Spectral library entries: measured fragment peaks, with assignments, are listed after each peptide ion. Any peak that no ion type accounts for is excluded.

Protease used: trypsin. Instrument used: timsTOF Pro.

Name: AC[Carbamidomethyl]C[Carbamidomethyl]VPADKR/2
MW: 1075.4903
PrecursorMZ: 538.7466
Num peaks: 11
232.08 6 b2
303.21 18 y2
392.10 31 b3
423.22 7 y7^2
489.28 6 y4
503.23 5 y8^2
529.74 6 p-H2O^2
568.32 4 y5-H2O
569.30 8 y5-NH3
586.32 100 y5
845.42 62 y7
Reliability: 99%